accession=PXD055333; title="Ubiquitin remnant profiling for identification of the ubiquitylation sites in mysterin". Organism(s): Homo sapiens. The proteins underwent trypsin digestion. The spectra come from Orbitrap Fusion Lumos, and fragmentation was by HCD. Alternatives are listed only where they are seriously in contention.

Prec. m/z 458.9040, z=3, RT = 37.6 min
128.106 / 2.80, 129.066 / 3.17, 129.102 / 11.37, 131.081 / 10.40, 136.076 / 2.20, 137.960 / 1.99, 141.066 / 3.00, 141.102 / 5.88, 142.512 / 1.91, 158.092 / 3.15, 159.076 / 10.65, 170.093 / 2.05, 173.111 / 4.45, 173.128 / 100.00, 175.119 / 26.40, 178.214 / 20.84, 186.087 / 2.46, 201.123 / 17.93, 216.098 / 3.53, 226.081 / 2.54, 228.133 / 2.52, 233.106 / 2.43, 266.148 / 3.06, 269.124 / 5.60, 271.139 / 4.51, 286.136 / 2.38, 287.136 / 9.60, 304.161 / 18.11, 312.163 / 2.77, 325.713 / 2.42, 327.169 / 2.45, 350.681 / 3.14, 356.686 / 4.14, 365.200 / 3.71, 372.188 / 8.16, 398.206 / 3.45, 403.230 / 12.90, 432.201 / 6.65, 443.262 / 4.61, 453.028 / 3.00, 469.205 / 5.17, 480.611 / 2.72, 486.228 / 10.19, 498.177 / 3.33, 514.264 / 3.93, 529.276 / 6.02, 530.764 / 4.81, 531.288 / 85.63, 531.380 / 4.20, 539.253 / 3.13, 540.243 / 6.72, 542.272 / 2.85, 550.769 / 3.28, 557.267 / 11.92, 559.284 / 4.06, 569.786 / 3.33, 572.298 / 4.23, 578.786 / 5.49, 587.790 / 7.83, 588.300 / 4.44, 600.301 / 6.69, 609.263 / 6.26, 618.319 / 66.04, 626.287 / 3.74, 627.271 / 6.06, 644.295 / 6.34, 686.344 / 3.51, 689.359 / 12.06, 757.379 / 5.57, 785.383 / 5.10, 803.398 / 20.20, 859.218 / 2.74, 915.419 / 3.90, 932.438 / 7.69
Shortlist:
- SIK(gg)ENASAGVER | confident, 99%
Source protein: Ras-related protein Rab-13 (RAB13, P51153)
Location: 105-116
Precursor neutral mass: 1373.690 Da
Fragment assignments:
129.066 → internal-AG
131.081 → internal-AS-28
141.066 → internal-AS-18
158.092 → y1-17
159.076 → internal-AS
173.128 → a2
175.119 → y1
186.087 → internal-NA
201.123 → b2
216.098 → internal-SAG
228.133 → internal-AGV
266.148 → y5^2
286.136 → internal-GVE
287.136 → y2-17
304.161 → y2
372.188 → internal-K(gg)E
403.230 → y3
443.262 → b3
486.228 → internal-K(gg)EN
514.264 → y5-17
531.288 → y5
557.267 → internal-K(gg)ENA
572.298 → b4
578.786 → y10-18^2
587.790 → y10^2
618.319 → y6
686.344 → b5
689.359 → y7
757.379 → b6
785.383 → y8-18
803.398 → y8
915.419 → y9-17
932.438 → y9